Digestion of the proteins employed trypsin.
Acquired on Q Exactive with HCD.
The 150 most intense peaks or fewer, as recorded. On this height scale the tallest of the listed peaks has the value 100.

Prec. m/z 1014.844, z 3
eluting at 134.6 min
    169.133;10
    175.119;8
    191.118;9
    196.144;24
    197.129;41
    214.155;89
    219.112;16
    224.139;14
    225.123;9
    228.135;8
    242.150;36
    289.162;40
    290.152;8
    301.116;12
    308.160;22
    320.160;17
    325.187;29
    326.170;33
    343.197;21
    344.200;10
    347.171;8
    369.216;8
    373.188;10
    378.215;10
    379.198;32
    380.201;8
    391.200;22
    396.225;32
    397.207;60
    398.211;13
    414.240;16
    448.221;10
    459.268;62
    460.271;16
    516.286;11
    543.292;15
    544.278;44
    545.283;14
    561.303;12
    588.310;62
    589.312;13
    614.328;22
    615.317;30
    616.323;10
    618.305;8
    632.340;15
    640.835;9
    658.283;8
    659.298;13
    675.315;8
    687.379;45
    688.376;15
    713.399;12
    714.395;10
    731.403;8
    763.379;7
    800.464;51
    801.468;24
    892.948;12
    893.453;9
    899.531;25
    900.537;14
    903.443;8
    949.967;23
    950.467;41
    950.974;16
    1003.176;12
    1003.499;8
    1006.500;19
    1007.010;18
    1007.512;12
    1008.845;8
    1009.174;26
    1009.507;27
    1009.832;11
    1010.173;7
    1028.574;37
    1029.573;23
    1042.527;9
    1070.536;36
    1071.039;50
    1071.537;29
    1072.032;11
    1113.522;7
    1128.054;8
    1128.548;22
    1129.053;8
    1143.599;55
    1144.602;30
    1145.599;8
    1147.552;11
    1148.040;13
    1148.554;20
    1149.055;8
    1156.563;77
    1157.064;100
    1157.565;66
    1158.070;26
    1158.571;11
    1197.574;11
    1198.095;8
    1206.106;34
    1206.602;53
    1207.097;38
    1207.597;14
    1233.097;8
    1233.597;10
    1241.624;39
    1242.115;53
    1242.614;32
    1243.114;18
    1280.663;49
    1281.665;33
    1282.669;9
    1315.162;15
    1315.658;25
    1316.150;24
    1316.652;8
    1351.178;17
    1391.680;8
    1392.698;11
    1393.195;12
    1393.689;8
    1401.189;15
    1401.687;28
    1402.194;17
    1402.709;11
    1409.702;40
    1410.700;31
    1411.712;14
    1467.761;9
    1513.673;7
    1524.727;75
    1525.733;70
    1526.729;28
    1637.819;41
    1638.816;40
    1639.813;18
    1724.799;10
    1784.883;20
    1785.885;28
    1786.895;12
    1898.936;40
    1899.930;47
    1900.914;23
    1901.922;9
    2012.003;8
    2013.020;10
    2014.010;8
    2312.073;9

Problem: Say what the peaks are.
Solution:
175.119: y1 +R
289.162: y3 +GG
459.268: y5 +GI
588.310: y6 +E
687.379: y7 +V
800.464: y8 +L
899.531: y9 +V
1028.574: y10 +E
1143.599: y11 +D
1280.663: y12 +H
640.835: y12(2+)
1409.702: y13 +E
1524.727: y14 +D
1637.819: y15 +I
1784.883: y16 +F
892.948: y16(2+)
1898.936: y17 +N
949.967: y17(2+)
2012.003: y18 +I
1006.500: y18(2+)
1070.536: y20(2+) +GA
1128.054: y21(2+) +D
1156.563: y22(2+) +G
1206.106: y23(2+) +V
1241.624: y24(2+) +A
1315.162: y25(2+) +F
1401.189: y27(2+) +TA
242.150: b2 +QI
343.197: b3 +T
414.240: b4 +A
561.303: b5 +F
632.340: b6 +A
731.403: b7 +V
950.467: b18(2+)
1391.680: y13-H2O
1147.552: y22-H2O(2+)
1197.574: y23-NH3(2+)
1233.097: y24-NH3(2+)
224.139: b2-H2O
225.123: b2-NH3
325.187: b3-H2O
326.170: b3-NH3
396.225: b4-H2O
397.207: b4-NH3
543.292: b5-H2O
544.278: b5-NH3
614.328: b6-H2O
615.317: b6-NH3
713.399: b7-H2O
1113.522: b21-NH3(2+)
214.155: a2
1008.845: prec-H2O(3+)
1009.174: prec-NH3(3+)
191.118: internal-AF-CO
219.112: internal-AF
228.135: internal-IN
290.152: internal-AFA
301.116: internal-GDGA
320.160: internal-TAF
391.200: internal-TAFA
344.200: b3+i
398.211: b4-NH3+i
460.271: y5+i
545.283: b5-NH3+i
589.312: y6+i
616.323: b6-NH3+i
801.468: y8+i
893.453: y16(2+)+i
900.537: y9+i
950.974: b18(2+)+i
1007.010: y18(2+)+i
1007.512: y18(2+)+2i
1009.507: prec-NH3(3+)+i
1029.573: y10+i
1071.039: y20(2+)+i
1071.537: y20(2+)+2i
1072.032: y20(2+)+3i
1144.602: y11+i
1145.599: y11+2i
1157.064: y22(2+)+i
1157.565: y22(2+)+2i
1158.070: y22(2+)+3i
1206.602: y23(2+)+i
1207.097: y23(2+)+2i
1207.597: y23(2+)+3i
1233.597: y24-NH3(2+)+i
1242.115: y24(2+)+i
1242.614: y24(2+)+2i
1243.114: y24(2+)+3i
1281.665: y12+i
1282.669: y12+2i
1315.658: y25(2+)+i
1316.150: y25(2+)+2i
1316.652: y25(2+)+3i
1401.687: y27(2+)+i
1402.194: y27(2+)+2i
1410.700: y13+i
1411.712: y13+2i
1525.733: y14+i
1526.729: y14+2i
1638.816: y15+i
1639.813: y15+2i
1785.885: y16+i
1786.895: y16+2i
1899.930: y17+i
2013.020: y18+i
2014.010: y18+2i

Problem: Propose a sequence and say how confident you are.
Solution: QITAFAVGDGAINFIDEHDEVLVEGIGGR (prob. 99%)

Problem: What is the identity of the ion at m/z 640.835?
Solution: You are looking at y12(2+) at m/z 640.835, which corresponds to the last 12 residues (HDEVLVEGIGGR), charge 2+.